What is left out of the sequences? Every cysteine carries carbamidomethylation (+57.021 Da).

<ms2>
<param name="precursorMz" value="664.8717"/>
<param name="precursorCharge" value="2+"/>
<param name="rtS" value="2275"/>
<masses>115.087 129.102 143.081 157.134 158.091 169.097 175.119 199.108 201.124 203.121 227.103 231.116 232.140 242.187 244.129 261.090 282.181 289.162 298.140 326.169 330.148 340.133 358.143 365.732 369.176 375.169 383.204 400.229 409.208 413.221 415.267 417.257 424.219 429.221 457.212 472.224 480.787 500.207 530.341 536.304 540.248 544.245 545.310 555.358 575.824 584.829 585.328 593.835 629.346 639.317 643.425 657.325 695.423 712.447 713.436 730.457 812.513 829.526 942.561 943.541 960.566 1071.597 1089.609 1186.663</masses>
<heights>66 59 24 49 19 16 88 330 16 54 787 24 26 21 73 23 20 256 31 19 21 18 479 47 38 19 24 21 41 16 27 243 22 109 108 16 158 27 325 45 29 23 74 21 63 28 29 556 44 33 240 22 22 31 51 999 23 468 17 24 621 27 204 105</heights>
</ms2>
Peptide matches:
1) AAPEMVSLLKRN (99%)
Modified residues: none; Calculated monoisotopic mass: 1327.7282 Da; Bonds covered: 9 of 11; Precursor neutral mass: 1327.729 Da; Order not shown by the fragments: R11-N12
What each peak is:
115.09,a2
143.08,b2
169.10,internal AP
199.11,internal PE-CO
201.12,internal SL
203.12,internal MV-CO
227.10,internal PE
231.12,internal MV
242.19,internal LK
261.09,internal EM
289.16,y2
298.14,internal APE
340.13,internal PEM-H2O
358.14,internal PEM
365.73,y6^2+
369.18,b4
400.23,y3-NH3
415.27,y7^2+
417.26,y3
457.21,internal PEMV
480.79,y8^2+
530.34,y4
536.30,y9-H2O^2+
544.25,internal PEMVS
545.31,y9^2+
584.83,y10-H2O^2+
585.33,y10-H2O^2+ M+1
593.84,y10^2+
643.43,y5
657.33,internal PEMVSL
712.45,y6-H2O
713.44,y6-NH3
730.46,y6
829.53,y7
942.56,y8-H2O
943.54,y8-NH3
960.57,y8
1071.60,y9-H2O
1089.61,y9
1186.66,y10

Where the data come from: This one is from Homo sapiens. Fragmented using HCD.